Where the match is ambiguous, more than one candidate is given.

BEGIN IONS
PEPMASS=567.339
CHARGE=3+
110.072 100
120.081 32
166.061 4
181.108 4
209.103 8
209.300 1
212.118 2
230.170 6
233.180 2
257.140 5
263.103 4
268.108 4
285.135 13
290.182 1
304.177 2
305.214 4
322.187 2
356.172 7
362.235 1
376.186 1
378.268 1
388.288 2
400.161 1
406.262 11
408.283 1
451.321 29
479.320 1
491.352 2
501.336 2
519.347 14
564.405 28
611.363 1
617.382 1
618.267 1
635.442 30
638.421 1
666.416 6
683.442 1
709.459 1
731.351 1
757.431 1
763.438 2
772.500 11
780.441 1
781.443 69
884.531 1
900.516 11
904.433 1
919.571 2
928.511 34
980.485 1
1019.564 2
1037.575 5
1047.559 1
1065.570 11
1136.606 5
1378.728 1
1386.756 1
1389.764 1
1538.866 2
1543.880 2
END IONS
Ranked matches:
1. (tmtpro)-TIFDFHAIK(tmtpro) | 99%
PTMs: a TMTpro tag on the N-terminus and a TMTpro tag on K9
Explained intensity: 90%
Bonds covered: 8 of 8
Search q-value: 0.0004
Protein match: Phosphoglucomutase-like protein 5 (PGM5, Q15124)
Species: Homo sapiens
Neutral mass: 1698.995 Da
Order not fixed by the main ion series: none
Assigned peaks:
110.072,H immonium
120.081,F immonium
181.108,int(HA-CO)
209.103,int(HA)
257.140,int(FH-CO)
263.103,int(FD)
285.135,int(FH)
305.214,tag ion
322.187,int(HAI)
356.172,int(FHA)
376.186,int(IFD)
378.268,a1
400.161,int(DFH)
406.262,b1
451.321,y1
491.352,a2
501.336,b2-H2O
519.347,b2
564.405,y2
635.442,y3
638.421,a3
666.416,b3
763.438,b4-H2O
772.500,y4
781.443,b4
900.516,a5
919.571,y5
928.511,b5
1037.575,a6
1047.559,b6-H2O
1065.570,b6
1136.606,b7

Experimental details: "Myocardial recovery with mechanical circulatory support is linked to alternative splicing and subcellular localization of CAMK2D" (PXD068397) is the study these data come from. The sample analysed here came from Homo sapiens. The sample was digested using trypsin. Measured on Q Exactive HF-X. The software merged each recognised isotope cluster into one peak at charge 1.